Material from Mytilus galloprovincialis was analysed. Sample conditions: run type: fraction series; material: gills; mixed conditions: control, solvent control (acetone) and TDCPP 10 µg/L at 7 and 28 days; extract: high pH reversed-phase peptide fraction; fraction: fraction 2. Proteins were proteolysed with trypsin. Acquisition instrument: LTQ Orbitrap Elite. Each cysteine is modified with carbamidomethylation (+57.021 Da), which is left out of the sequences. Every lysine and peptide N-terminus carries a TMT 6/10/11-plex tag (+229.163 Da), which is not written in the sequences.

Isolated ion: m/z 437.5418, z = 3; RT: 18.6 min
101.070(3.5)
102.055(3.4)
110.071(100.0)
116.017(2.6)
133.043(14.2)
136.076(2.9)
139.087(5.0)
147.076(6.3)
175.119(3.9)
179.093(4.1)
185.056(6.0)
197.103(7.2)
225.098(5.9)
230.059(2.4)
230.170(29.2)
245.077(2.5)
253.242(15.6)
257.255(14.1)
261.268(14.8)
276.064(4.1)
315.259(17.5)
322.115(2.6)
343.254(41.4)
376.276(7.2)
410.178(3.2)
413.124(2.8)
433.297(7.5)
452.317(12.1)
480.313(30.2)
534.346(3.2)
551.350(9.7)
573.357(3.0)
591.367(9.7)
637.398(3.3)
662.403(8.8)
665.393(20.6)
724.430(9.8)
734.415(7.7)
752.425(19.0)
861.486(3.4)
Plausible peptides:
1. LHANSHCDQ, probability 0.99
Mods: only the fixed ones | Chemical formula: C50[13C]4H84N17[15N]O18S | Precursor mass error: -0.0 ppm | Intensity explained: 74% | From protein: C-type lectin domain-containing protein (MGAL_10B066371, A0A8B6DQ42) | Protein's organism: Mytilus galloprovincialis | Stretches of unproven order: H6-D8
Fragment ions:
| m/z | ion |
|---|---|
| 110.071 | immonium H |
| 343.254 | b1+ |
| 480.313 | b2+ |
| 230.170 | intact tag |
| 665.393 | b4+ |
| 752.425 | b5+ |
| 315.259 | a1+ |
| 133.043 | immonium C(cam) |
| 452.317 | a2+ |
| 724.430 | a5+ |
| 551.350 | b3+ |
| 734.415 | b5-H2O+ |
| 197.103 | int. SH-CO |
| 147.076 | y1+ |
| 225.098 | int. SH |
| 276.064 | int. CD |
| 101.070 | immonium Q |
| 637.398 | a4+ |
| 410.178 | int. HANS |
| 413.124 | int. HCD |
| 245.077 | y2-NH3+ |